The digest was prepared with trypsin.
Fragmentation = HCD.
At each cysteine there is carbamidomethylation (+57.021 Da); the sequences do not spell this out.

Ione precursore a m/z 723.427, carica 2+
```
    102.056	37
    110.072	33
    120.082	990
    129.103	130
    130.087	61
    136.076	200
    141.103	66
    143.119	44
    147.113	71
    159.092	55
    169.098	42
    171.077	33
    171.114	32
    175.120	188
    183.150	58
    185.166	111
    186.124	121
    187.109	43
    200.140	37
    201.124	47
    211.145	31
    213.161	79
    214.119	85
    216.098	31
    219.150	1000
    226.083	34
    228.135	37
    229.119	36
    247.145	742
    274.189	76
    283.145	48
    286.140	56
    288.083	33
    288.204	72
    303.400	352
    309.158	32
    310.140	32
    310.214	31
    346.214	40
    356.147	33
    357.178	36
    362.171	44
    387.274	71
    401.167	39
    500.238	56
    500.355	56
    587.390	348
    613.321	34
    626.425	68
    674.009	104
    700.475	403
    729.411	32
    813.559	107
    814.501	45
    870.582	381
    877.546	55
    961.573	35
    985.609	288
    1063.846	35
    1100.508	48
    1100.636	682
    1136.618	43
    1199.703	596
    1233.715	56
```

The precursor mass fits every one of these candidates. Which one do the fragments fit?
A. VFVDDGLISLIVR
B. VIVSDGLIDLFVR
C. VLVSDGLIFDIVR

The answer is A. Number of matched b and y ions: 13 for A, 3 for B and 4 for C.

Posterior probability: 0.99
Explained peaks:
| m/z | ion |
|---|---|
| 120.08 | F immonium |
| 143.12 | internal-GL-CO |
| 171.11 | internal-GL |
| 175.12 | y1 |
| 185.17 | internal-IV-CO |
| 201.12 | internal-IS |
| 213.16 | internal-IV |
| 219.15 | a2 |
| 247.15 | b2 |
| 274.19 | y2 |
| 286.14 | internal-DGL |
| 288.08 | internal-DDG |
| 346.21 | b3 |
| 362.17 | internal-FVD |
| 387.27 | y3 |
| 401.17 | internal-DDGL |
| 500.36 | y4 |
| 587.39 | y5 |
| 700.48 | y6 |
| 813.56 | y7 |
| 870.58 | y8 |
| 985.61 | y9 |
| 1100.64 | y10 |
| 1199.70 | y11 |